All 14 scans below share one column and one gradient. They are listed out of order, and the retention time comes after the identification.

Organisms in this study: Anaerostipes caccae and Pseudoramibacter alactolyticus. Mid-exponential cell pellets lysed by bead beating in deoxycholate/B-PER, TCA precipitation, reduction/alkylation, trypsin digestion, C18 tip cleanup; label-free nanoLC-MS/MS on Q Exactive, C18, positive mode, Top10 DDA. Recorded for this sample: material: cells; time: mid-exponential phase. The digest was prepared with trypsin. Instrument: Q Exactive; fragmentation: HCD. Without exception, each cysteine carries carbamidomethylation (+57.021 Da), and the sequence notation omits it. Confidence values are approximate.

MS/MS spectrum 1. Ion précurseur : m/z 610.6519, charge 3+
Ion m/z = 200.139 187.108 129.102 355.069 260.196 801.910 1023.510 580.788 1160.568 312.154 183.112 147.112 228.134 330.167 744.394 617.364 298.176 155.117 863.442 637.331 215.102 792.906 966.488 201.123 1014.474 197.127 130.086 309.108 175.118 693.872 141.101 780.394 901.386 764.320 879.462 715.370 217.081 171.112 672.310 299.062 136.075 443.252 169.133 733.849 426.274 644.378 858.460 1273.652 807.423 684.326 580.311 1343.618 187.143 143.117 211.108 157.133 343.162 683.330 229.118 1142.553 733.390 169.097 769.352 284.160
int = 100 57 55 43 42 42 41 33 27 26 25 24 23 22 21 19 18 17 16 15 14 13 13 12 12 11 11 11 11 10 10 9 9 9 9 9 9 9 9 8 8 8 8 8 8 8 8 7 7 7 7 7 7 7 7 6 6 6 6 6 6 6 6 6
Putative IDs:
* NLDTLLHGSFDKNDLK	very high
Peak assignments: 129.102 y1-H2O+ | 130.086 y1-NH3+ | 147.112 y1+ | 200.139 a2+ | 201.123 internal-LD-CO | 211.108 b2-NH3+ | 217.081 internal-DT | 228.134 b2+ | 229.118 internal-LD | 260.196 y2+ | 312.154 internal-LDT-H2O | 330.167 internal-LDT | 343.162 b3+ | 443.252 internal-LDTL | 580.788 y10++ | 617.364 y5+ | 637.331 y11++ | 693.872 y12++ | 744.394 y13++ | 792.906 y14-H2O++ | 801.910 y14++ | 879.462 y7+ | 966.488 y8+ | 1023.510 y9+ | 1142.553 y10-H2O+ | 1160.568 y10+ | 1273.652 y11+
Elution time: 37.7 minutes

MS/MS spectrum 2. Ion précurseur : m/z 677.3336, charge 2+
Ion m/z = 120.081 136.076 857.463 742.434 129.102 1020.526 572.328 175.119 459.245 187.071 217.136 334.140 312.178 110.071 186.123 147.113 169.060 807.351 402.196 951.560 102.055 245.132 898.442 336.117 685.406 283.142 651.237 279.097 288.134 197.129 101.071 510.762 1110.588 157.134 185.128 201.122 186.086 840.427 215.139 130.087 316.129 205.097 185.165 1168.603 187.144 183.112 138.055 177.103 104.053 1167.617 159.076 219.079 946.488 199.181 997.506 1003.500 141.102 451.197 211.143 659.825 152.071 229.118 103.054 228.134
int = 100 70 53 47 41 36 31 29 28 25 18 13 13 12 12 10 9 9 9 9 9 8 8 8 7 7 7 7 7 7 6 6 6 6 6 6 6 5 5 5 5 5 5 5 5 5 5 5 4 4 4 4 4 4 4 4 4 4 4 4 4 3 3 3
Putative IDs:
* EGFYDGLIFHR	very high
Peak assignments: 102.055 a1+ | 110.071 H immonium | 120.081 F immonium | 136.076 Y immonium | 159.076 a2+ | 169.060 b2-H2O+ | 175.119 y1+ | 177.103 internal-GF-CO | 187.071 b2+ | 205.097 internal-GF | 279.097 internal-YD | 312.178 y2+ | 316.129 b3-H2O+ | 334.140 b3+ | 336.117 internal-YDG | 459.245 y3+ | 510.762 y8++ | 572.328 y4+ | 651.237 b6-H2O+ | 685.406 y5+ | 742.434 y6+ | 840.427 y7-NH3+ | 857.463 y7+ | 1003.500 y8-NH3+ | 1020.526 y8+
Elution time: 41.0 minutes

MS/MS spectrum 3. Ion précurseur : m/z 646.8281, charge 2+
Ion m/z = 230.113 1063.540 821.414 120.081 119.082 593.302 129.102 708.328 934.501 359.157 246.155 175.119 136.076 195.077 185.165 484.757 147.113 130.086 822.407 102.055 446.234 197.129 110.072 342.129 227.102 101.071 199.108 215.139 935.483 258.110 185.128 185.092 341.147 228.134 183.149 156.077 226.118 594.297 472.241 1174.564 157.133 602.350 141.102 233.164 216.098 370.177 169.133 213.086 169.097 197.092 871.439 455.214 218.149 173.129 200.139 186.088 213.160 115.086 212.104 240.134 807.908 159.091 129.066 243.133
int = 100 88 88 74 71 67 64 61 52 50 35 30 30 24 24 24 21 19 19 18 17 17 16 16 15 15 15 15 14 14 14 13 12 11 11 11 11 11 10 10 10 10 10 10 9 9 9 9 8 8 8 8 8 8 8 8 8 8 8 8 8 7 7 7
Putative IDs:
* TQELLDFAEAR	very high
Peak assignments: 101.071 Q immonium | 102.055 E immonium | 120.081 F immonium | 175.119 y1+ | 212.104 b2-H2O+ | 213.086 b2-NH3+ | 215.139 internal-EL-CO | 230.113 b2+ | 243.133 internal-EL | 246.155 y2+ | 258.110 internal-QE | 341.147 b3-H2O+ | 342.129 b3-NH3+ | 359.157 b3+ | 446.234 y4+ | 455.214 b4-NH3+ | 472.241 b4+ | 593.302 y5+ | 708.328 y6+ | 821.414 y7+ | 934.501 y8+ | 1063.540 y9+ | 1174.564 y10-NH3+
Elution time: 37.9 minutes

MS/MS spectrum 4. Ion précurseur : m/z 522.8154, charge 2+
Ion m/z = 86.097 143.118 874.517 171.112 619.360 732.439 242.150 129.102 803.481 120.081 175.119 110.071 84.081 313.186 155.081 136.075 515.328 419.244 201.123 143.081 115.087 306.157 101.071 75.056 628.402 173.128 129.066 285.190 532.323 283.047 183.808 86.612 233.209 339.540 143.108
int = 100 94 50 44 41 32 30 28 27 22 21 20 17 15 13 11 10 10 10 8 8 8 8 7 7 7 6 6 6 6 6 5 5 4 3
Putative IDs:
* GIAALSLLMR	very high
Peak assignments: 86.097 L/I immonium | 115.087 internal-AA-CO | 143.081 internal-AA | 143.118 a2+ | 171.112 b2+ | 173.128 internal-LS-CO | 175.119 y1+ | 201.123 internal-LS | 242.150 b3+ | 285.190 a4+ | 306.157 y2+ | 313.186 b4+ | 419.244 y3+ | 532.323 y4+ | 619.360 y5+ | 732.439 y6+ | 803.481 y7+ | 874.517 y8+
Elution time: 51.3 minutes

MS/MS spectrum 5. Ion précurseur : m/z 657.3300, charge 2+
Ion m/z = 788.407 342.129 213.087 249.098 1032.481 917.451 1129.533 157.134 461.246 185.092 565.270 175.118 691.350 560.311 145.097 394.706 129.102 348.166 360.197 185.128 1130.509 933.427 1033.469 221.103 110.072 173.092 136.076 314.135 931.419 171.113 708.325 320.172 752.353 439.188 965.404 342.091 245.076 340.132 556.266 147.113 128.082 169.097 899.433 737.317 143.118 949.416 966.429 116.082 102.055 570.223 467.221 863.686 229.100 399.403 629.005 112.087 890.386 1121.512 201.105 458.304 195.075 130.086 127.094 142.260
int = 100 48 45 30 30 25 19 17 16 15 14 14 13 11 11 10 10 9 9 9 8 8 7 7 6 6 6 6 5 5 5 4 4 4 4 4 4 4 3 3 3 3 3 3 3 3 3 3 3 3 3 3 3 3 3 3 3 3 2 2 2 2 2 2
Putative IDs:
* LAPDEPMVTGQR	very high
Peak assignments: 102.055 E immonium | 112.087 R-NH3 immonium | 157.134 a2+ | 169.097 internal-AP | 175.118 y1+ | 185.092 internal-PD-CO | 185.128 b2+ | 201.105 internal-PM-CO | 213.087 internal-PD | 229.100 internal-PM | 245.076 internal-DE | 342.129 internal-PDE | 360.197 y3+ | 394.706 y7++ | 461.246 y4+ | 556.266 y10-H2O++ | 560.311 y5+ | 565.270 y10++ | 570.223 internal-PDEPM | 691.350 y6+ | 788.407 y7+ | 899.433 y8-H2O+ | 917.451 y8+ | 1032.481 y9+ | 1121.512 b11-H2O+ | 1129.533 y10+
Elution time: 20.3 minutes

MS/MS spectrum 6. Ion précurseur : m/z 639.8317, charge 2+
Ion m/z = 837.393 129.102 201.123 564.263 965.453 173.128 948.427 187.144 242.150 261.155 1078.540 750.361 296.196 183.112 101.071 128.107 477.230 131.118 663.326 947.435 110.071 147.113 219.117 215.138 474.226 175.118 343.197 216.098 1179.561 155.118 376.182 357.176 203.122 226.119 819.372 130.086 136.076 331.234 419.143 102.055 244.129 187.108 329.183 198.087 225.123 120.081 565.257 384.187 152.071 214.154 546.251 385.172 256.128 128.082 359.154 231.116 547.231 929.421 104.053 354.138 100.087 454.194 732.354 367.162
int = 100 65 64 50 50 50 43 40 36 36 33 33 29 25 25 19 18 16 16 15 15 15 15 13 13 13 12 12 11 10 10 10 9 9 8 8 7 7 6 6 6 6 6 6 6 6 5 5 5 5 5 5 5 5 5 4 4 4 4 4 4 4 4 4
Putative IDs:
* VTIQSSVSTDNK	very high
Peak assignments: 101.071 Q immonium | 129.102 y1-H2O+ | 130.086 y1-NH3+ | 147.113 y1+ | 173.128 a2+ | 183.112 b2-H2O+ | 187.108 internal-SV | 187.144 internal-TI-CO | 198.087 internal-QS-H2O | 201.123 b2+ | 214.154 internal-IQ-CO | 215.138 internal-TI | 216.098 internal-QS | 242.150 internal-IQ | 244.129 y2-NH3+ | 261.155 y2+ | 296.196 b3-H2O+ | 329.183 internal-IQS | 343.197 internal-TIQ | 359.154 y3-NH3+ | 376.182 y3+ | 474.226 y9-H2O++ | 477.230 y4+ | 546.251 y5-H2O+ | 547.231 y5-NH3+ | 564.263 y5+ | 663.326 y6+ | 732.354 y7-H2O+ | 750.361 y7+ | 837.393 y8+ | 947.435 y9-H2O+ | 948.427 y9-NH3+ | 965.453 y9+ | 1078.540 y10+
Elution time: 17.0 minutes

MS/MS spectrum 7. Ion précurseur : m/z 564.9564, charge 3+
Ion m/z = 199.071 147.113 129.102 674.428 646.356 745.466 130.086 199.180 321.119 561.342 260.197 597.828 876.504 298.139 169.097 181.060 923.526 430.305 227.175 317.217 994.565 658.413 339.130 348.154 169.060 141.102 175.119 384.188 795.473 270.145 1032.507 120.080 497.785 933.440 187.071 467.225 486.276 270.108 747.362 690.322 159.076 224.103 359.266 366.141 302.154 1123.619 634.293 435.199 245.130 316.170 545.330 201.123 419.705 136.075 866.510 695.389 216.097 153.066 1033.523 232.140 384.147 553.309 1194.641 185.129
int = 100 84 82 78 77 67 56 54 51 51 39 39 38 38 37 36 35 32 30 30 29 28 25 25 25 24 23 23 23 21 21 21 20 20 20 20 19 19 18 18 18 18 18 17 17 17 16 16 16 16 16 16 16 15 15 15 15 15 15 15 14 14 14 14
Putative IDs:
* EGTNPAEAGAHIADVLK	very high
Peak assignments: 129.102 y1-H2O+ | 130.086 y1-NH3+ | 147.113 y1+ | 159.076 a2+ | 169.060 b2-H2O+ | 187.071 b2+ | 260.197 y2+ | 270.108 b3-H2O+ | 298.139 internal-PAE | 359.266 y3+ | 384.147 b4-H2O+ | 384.188 internal-TNPA | 497.785 y10++ | 545.330 y5+ | 553.309 y11-H2O++ | 597.828 y12++ | 646.356 y13++ | 658.413 y6+ | 795.473 y7+ | 866.510 y8+ | 923.526 y9+ | 994.565 y10+ | 1123.619 y11+ | 1194.641 y12+
Elution time: 33.7 minutes

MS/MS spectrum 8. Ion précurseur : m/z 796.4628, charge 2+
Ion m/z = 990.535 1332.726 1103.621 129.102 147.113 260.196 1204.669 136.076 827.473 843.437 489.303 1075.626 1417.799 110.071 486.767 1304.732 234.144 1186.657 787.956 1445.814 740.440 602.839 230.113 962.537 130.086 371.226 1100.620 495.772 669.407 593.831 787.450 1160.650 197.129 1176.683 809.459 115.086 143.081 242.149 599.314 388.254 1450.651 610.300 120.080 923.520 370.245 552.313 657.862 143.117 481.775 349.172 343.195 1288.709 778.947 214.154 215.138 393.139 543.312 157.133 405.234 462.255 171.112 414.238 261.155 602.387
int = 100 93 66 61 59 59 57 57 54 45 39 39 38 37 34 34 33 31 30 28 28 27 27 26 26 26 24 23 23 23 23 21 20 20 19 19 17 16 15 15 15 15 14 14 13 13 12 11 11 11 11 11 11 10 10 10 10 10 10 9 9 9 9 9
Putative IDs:
* AIRNTIASYLTQIK	very high
Peak assignments: 129.102 y1-H2O+ | 130.086 y1-NH3+ | 136.076 Y immonium | 147.113 y1+ | 157.133 a2+ | 197.129 internal-TI-H2O | 214.154 internal-QI-CO | 215.138 internal-TI | 230.113 internal-TQ | 242.149 internal-QI | 260.196 y2+ | 343.195 internal-LTQ | 370.245 y3-H2O+ | 371.226 y3-NH3+ | 388.254 y3+ | 405.234 b8-H2O++ | 414.238 b8++ | 486.767 b9-H2O++ | 489.303 y4+ | 495.772 b9++ | 543.312 b10-H2O++ | 552.313 b10++ | 593.831 b11-H2O++ | 602.387 y5+ | 602.839 b11++ | 657.862 b12-H2O++ | 669.407 b6+ | 740.440 b7+ | 787.450 p-H2O++ | 787.956 p-NH3++ | 809.459 b8-H2O+ | 827.473 b8+ | 923.520 y8+ | 962.537 a9+ | 990.535 b9+ | 1075.626 a10+ | 1103.621 b10+ | 1186.657 b11-H2O+ | 1204.669 b11+ | 1304.732 a12+ | 1332.726 b12+ | 1445.814 b13+
Elution time: 42.7 minutes

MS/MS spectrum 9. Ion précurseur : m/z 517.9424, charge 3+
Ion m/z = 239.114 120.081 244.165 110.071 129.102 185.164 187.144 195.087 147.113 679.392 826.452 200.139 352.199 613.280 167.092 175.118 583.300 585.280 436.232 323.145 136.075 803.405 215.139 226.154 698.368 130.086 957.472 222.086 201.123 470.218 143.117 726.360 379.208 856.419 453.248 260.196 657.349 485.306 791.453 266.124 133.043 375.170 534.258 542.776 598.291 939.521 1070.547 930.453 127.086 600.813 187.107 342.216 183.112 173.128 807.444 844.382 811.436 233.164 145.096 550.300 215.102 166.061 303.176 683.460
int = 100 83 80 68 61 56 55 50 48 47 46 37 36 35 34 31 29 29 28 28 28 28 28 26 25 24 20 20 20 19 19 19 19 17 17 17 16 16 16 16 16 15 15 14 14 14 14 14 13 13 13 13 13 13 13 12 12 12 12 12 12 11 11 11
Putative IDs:
* THLTCLFGHQLPK	very high
Peak assignments: 110.071 H immonium | 120.081 F immonium | 129.102 y1-H2O+ | 130.086 y1-NH3+ | 133.043 C(cam) immonium | 147.113 y1+ | 167.092 internal-GH-CO | 187.144 internal-LT-CO | 195.087 internal-GH | 215.139 internal-LT | 226.154 y2-H2O+ | 239.114 b2+ | 244.165 y2+ | 266.124 internal-HQ | 303.176 y5-NH3++ | 323.145 internal-GHQ | 352.199 b3+ | 375.170 internal-LTC | 379.208 internal-HQL | 436.232 internal-GHQL | 453.248 b4+ | 470.218 internal-FGHQ | 485.306 y4+ | 534.258 b9++ | 550.300 y9++ | 585.280 a5+ | 598.291 b10++ | 600.813 y10++ | 613.280 b5+ | 657.349 y11++ | 679.392 y6+ | 698.368 a6+ | 726.360 b6+ | 826.452 y7+ | 930.453 b8+
Elution time: 27.9 minutes

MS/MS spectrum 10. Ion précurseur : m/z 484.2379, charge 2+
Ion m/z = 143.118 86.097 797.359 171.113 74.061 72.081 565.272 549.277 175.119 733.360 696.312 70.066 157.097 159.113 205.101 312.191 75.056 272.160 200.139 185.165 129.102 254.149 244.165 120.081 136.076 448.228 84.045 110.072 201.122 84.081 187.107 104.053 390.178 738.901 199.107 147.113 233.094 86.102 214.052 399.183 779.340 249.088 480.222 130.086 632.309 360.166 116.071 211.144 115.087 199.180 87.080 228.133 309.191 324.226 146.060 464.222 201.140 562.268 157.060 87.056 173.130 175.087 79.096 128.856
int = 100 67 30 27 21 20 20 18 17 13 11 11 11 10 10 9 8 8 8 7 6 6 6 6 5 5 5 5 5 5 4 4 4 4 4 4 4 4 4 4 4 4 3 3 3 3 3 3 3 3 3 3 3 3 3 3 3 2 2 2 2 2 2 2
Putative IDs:
* GITM[+15.9949]TSWR	very high
Peak assignments: 74.061 T immonium | 86.097 L/I immonium | 104.053 M immonium | 143.118 a2+ | 171.113 b2+ | 175.119 y1+ | 244.165 a3+ | 249.088 internal-TM[+15.9949] | 254.149 b3-H2O+ | 272.160 b3+ | 390.178 y6-H2O++ | 399.183 y6++ | 448.228 y3+ | 549.277 y4+ | 632.309 y5-CH4SO+ | 696.312 y5+ | 733.360 y6-CH4SO+ | 797.359 y6+
Elution time: 26.7 minutes

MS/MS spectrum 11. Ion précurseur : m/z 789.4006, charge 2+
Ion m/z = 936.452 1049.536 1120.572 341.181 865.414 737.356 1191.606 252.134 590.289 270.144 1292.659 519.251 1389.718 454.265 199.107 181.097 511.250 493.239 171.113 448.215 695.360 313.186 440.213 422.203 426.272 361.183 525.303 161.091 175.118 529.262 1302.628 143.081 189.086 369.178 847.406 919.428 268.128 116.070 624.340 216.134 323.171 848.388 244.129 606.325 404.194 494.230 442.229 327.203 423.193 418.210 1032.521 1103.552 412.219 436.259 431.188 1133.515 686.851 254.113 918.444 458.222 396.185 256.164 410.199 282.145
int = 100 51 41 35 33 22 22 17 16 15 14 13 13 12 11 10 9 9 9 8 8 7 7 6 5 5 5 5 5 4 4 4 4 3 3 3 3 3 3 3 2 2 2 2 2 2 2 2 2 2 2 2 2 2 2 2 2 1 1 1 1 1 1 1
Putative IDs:
* STPTAAIAQFAASGER	very high
Peak assignments: 143.081 internal-AA | 161.091 a2+ | 171.113 internal-TP-CO | 175.118 y1+ | 181.097 internal-TP-H2O | 189.086 b2+ | 199.107 internal-TP | 244.129 internal-TAA | 252.134 internal-PTA-H2O | 256.164 internal-AAI | 268.128 b3-H2O+ | 270.144 internal-PTA | 313.186 internal-IAQ | 327.203 internal-AAIA | 341.181 internal-PTAA | 361.183 y3+ | 369.178 b4-H2O+ | 418.210 internal-AQFA | 431.188 y4-NH3+ | 440.213 b5-H2O+ | 448.215 y4+ | 454.265 internal-PTAAI | 458.222 b5+ | 511.250 b6-H2O+ | 519.251 y5+ | 525.303 internal-PTAAIA | 529.262 b6+ | 590.289 y6+ | 624.340 b7-H2O+ | 686.851 y14-NH3++ | 695.360 y14++ | 737.356 y7+ | 847.406 y8-H2O+ | 848.388 y8-NH3+ | 865.414 y8+ | 918.444 y9-H2O+ | 919.428 y9-NH3+ | 936.452 y9+ | 1049.536 y10+ | 1103.552 y11-NH3+ | 1120.572 y11+ | 1191.606 y12+ | 1292.659 y13+ | 1389.718 y14+
Elution time: 37.1 minutes

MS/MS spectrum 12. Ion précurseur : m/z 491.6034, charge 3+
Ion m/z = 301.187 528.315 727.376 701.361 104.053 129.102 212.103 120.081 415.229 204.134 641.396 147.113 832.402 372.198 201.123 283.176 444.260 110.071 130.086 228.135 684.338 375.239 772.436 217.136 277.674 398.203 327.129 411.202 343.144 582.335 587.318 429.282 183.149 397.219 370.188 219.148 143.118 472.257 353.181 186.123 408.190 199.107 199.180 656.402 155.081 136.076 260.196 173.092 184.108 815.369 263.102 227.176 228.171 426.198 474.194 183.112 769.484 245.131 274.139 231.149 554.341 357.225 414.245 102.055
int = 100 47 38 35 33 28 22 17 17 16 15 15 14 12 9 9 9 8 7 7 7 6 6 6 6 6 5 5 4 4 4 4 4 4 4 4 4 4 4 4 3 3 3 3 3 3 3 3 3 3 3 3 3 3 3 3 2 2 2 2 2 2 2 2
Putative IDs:
* KVFDPNMILNPGK	very high
Peak assignments: 104.053 M immonium | 120.081 F immonium | 129.102 y1-H2O+ | 130.086 y1-NH3+ | 147.113 y1+ | 155.081 internal-PG | 184.108 internal-PN-CO | 186.123 y2-H2O+ | 199.180 internal-IL-CO | 204.134 y2+ | 212.103 internal-PN | 217.136 internal-MI-CO | 227.176 internal-IL | 228.135 internal-LN | 228.171 b2+ | 245.131 internal-MI | 263.102 internal-FD | 283.176 y3-H2O+ | 301.187 y3+ | 327.129 internal-DPN | 343.144 internal-PNM | 357.225 b3-H2O+ | 375.239 b3+ | 397.219 y4-H2O+ | 398.203 y4-NH3+ | 408.190 b7-NH3++ | 415.229 y4+ | 472.257 b4-H2O+ | 528.315 y5+ | 587.318 b5+ | 641.396 y6+ | 684.338 b6-NH3+ | 701.361 b6+ | 772.436 y7+ | 815.369 b7-NH3+ | 832.402 b7+
Elution time: 36.0 minutes

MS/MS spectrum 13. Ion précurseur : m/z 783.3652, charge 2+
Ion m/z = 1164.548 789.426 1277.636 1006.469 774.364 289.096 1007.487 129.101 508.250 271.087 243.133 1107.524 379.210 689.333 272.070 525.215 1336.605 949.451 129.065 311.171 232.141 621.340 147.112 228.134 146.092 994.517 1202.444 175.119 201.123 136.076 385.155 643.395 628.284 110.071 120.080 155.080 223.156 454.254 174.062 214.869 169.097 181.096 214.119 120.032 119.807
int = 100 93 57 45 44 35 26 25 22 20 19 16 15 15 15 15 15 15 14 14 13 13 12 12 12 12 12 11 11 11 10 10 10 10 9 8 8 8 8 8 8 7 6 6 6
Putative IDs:
* QCIGTGCPALEFGR	very high
Peak assignments: 120.080 F immonium | 169.097 internal-PA | 175.119 y1+ | 232.141 y2+ | 243.133 internal-LE | 271.087 b2-H2O+ | 272.070 b2-NH3+ | 289.096 b2+ | 379.210 y3+ | 385.155 b3-NH3+ | 508.250 y4+ | 621.340 y5+ | 774.364 p-H2O++ | 789.426 y7+ | 949.451 y8+ | 1006.469 y9+ | 1107.524 y10+ | 1164.548 y11+ | 1277.636 y12+
Elution time: 33.0 minutes

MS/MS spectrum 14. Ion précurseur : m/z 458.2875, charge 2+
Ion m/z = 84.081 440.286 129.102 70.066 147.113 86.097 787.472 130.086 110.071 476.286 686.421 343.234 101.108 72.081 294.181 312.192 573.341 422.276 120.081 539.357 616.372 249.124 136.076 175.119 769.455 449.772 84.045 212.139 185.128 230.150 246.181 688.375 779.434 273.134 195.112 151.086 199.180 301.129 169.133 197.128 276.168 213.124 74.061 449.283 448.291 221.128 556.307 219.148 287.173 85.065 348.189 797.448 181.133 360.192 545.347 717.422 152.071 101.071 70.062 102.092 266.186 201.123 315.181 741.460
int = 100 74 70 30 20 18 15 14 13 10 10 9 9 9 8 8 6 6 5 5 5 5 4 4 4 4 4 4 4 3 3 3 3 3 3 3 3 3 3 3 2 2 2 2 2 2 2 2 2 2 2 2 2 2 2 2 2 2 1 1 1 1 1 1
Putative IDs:
* KTFVPPVK	very high
Peak assignments: 70.066 P immonium | 72.081 V immonium | 74.061 T immonium | 84.081 K-NH3 immonium | 101.108 a1+ | 120.081 F immonium | 129.102 y1-H2O+ | 130.086 y1-NH3+ | 147.113 y1+ | 169.133 internal-VP-CO | 195.112 internal-PP | 197.128 internal-VP | 212.139 b2-H2O+ | 213.124 b2-NH3+ | 221.128 internal-TF-CO | 230.150 b2+ | 246.181 y2+ | 249.124 internal-TF | 287.173 b5++ | 294.181 internal-VPP | 343.234 y3+ | 348.189 internal-TFV | 360.192 b3-NH3+ | 422.276 y4-H2O+ | 440.286 y4+ | 448.291 a4+ | 449.283 p-H2O++ | 449.772 p-NH3++ | 476.286 b4+ | 539.357 y5+ | 545.347 a5+ | 556.307 b5-NH3+ | 573.341 b5+ | 686.421 y6+ | 741.460 a7+ | 769.455 b7+ | 787.472 y7+
Elution time: 17.4 minutes